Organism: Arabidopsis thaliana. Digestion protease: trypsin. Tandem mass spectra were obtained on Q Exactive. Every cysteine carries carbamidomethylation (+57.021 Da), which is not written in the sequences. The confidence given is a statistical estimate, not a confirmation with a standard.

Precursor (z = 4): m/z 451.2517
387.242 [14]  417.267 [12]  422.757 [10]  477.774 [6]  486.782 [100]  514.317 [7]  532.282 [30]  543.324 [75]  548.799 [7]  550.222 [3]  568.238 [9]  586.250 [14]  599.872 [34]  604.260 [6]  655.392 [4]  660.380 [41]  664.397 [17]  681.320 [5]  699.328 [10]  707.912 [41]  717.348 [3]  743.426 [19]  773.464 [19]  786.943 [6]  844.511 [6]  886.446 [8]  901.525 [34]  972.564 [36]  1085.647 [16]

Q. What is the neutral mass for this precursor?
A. Applying (m/z − 1.00728) × 4 yields 1800.978 Da.

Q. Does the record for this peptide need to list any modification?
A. None.

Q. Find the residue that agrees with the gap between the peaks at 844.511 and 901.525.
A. Spacing 57.014 -> glycine (G), residue mass 57.021.

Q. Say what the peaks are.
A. {"y4+": 532.282, "y5+": 660.380, "y6+": 773.464, "y6++": 387.242, "y7+": 844.511, "y7++": 422.757, "y8+": 901.525, "y9+": 972.564, "y9++": 486.782, "y10+": 1085.647, "y10++": 543.324, "y11++": 599.872, "y12++": 664.397, "y13++": 707.912, "y14++": 743.426, "y15++": 786.943, "b7+": 604.260, "b8+": 717.348, "y9-H2O++": 477.774, "y12-H2O++": 655.392, "b7-H2O+": 586.250, "b8-H2O+": 699.328}

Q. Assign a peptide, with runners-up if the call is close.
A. GTASASEILAGALKDNKR (prob. 99%)

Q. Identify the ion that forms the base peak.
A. m/z 486.782 = y9++; the last 9 residues (AGALKDNKR), charge 2+.